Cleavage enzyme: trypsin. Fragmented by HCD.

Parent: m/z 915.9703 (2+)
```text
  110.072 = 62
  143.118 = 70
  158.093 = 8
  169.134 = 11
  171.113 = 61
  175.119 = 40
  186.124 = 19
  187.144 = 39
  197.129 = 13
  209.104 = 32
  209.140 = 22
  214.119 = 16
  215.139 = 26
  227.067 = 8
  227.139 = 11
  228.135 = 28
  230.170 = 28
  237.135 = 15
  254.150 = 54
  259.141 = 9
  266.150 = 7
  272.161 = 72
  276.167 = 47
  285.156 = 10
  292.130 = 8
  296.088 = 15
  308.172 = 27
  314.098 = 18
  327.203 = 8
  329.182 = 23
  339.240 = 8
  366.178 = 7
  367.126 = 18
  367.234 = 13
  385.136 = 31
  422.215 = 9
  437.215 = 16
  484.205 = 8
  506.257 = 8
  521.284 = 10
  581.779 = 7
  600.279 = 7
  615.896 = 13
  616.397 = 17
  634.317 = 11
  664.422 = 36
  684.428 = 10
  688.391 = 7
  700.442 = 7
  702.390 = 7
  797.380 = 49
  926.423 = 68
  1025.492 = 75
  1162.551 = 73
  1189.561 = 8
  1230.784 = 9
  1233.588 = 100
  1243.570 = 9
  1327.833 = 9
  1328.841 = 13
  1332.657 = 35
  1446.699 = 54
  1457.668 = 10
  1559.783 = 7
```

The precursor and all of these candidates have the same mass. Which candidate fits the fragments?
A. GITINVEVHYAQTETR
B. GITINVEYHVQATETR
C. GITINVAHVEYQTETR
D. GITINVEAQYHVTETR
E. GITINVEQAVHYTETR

Answer: C
b and y ions with a match: 10 for A, 9 for B, 15 for C, 9 for D and 9 for E.

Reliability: confident, 99%
Fragment ions: y1 (175.119) | y2 (276.167) | y4 (506.257) | y5 (634.317) | y6 (797.380) | y7 (926.423) | y8 (1025.492) | y9 (1162.551) | y9++ (581.779) | y10 (1233.588) | y11 (1332.657) | y12 (1446.699) | y13 (1559.783) | b2 (171.113) | b3 (272.161) | y1-NH3 (158.093) | y2-NH3 (259.141) | b3-H2O (254.150) | b4-H2O (367.234) | a2 (143.118) | internal-NV-CO (186.124) | internal-IT-CO (187.144) | internal-IT-H2O (197.129) | internal-AH (209.104) | internal-HV-CO (209.140) | internal-NV (214.119) | internal-IT (215.139) | internal-IN (228.135) | internal-HV (237.135) | internal-NVA (285.156) | internal-YQ (292.130) | internal-VAH (308.172) | internal-INV (327.203) | internal-TIN (329.182) | internal-HVE (366.178) | internal-NVAH (422.215) | internal-AHVE (437.215) | immonium H (110.072)